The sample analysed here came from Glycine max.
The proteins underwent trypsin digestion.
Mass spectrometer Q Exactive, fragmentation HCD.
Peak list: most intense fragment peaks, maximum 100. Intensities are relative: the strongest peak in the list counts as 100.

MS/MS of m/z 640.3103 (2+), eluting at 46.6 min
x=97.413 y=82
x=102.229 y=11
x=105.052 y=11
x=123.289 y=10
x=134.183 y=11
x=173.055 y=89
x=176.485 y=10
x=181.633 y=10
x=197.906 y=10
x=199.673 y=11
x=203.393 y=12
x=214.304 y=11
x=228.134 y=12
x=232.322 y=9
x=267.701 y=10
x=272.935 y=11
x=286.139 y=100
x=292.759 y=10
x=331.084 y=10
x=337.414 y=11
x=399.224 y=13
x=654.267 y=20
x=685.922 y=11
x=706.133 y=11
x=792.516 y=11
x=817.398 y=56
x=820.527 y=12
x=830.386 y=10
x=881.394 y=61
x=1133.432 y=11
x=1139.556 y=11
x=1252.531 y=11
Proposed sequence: (carb)-ELINLATM(ox)C(cam)R
Chance of being right: 0.40
Close rivals: something unlisted (0.60)
Precursor neutral mass: 1278.606 Da
Annotated peaks:
| m/z | ion |
|---|---|
| 286.139 | b2 |
| 173.055 | b1 |
| 881.394 | y7 |
| 817.398 | y7-CH4SO |
| 654.267 | y5 |
| 399.224 | b3 |
| 228.134 | int. IN |